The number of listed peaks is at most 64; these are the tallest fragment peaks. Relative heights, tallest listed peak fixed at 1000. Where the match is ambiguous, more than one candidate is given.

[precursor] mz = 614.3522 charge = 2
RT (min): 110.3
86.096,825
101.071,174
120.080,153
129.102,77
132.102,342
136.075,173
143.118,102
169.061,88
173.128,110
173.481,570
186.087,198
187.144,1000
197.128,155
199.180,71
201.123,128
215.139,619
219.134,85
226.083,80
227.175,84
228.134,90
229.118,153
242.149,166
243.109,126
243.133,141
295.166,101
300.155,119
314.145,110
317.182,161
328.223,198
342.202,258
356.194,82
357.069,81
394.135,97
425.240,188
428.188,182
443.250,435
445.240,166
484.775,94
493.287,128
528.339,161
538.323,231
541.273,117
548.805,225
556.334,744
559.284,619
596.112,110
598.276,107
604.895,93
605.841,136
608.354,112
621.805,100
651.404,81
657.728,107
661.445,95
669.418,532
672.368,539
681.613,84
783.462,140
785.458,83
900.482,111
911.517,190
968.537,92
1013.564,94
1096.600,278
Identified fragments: 132.102 y1 | 317.182 y3 | 445.240 y4 | 559.284 y5 | 672.368 y6 | 785.458 y7 | 900.482 y8 | 1013.564 y9 | 215.139 b2 | 328.223 b3 | 443.250 b4 | 556.334 b5 | 669.418 b6 | 783.462 b7 | 911.517 b8 | 968.537 b9 | 1096.600 b10 | 242.149 y2-H2O | 243.133 y2-NH3 | 300.155 y3-NH3 | 197.128 b2-H2O | 425.240 b4-H2O | 538.323 b5-H2O | 651.404 b6-H2O | 187.144 a2 | 528.339 a5 | 605.841 p-NH3++ | 186.087 internal QG | 199.180 internal LL-CO | 201.123 internal LD-CO | 227.175 internal LL | 228.134 internal LN | 229.118 internal LD | 243.109 internal NQ | 314.145 internal QGQ | 342.202 internal LLD | 356.194 internal LNQ | 428.188 internal NQGQ | 86.096 immonium L/I | 101.071 immonium Q
Possible sequences:
  TLLDILNQGQL [0.99]
Modifications: none
Theoretical neutral mass: 1226.6871 Da
Precursor mass error: +2.3 ppm
Matched intensity: 77%
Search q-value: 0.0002
Source protein: Cytokine-like nuclear factor N-PAC (GLYR1, Q49A26)
Residues: 467-477
Taxon: Homo sapiens
Residues the ladder does not order: T1-L2

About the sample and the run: The origin of the sample is Homo sapiens. Recorded for this sample: run type: fraction series; strain: SK-N-MC expressing HLA-A*02:01; material: cells; health: Ewing sarcoma; treatment: interferon gamma; dose: 100 IU/mL; time: 24 h; extract: HLA class I peptides (bb7.2 immunoprecipitation); fraction: 6. No enzymatic digestion preceded the measurement of these peptides. Spectra from Orbitrap Fusion, fragmentation method HCD.